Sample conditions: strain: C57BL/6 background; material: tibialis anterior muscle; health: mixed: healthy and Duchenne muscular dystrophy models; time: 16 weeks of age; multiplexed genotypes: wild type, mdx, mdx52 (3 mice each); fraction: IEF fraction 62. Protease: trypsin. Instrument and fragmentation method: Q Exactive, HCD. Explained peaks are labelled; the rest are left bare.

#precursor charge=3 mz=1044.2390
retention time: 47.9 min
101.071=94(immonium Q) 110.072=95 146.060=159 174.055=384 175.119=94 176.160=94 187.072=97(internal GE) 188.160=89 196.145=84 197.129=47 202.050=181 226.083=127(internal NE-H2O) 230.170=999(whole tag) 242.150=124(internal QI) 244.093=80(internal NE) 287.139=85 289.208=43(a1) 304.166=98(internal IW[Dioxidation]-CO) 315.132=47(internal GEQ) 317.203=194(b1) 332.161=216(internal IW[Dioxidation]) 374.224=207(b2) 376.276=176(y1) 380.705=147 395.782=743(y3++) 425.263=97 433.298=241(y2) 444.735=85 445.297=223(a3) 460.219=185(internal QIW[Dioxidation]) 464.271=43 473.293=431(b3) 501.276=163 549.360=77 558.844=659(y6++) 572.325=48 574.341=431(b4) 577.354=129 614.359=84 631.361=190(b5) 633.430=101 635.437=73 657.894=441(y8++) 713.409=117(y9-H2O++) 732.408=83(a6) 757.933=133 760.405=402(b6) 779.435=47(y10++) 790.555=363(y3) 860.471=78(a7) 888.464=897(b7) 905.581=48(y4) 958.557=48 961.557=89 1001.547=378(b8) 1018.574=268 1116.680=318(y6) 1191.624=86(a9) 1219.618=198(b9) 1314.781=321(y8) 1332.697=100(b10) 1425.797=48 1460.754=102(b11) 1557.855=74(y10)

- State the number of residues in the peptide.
  22 residues in total.

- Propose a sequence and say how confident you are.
    [TMT6plex]-SGVTGEQIW[Dioxidation]LQINEPTPNDK[TMT6plex]GK[TMT6plex]: 0.90

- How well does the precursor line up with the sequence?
  The deviation from the calculated m/z of 1044.2378 is +1.2 ppm.

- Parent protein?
  Myomesin-1 (Myom1, Q62234), residues 1489 to 1510.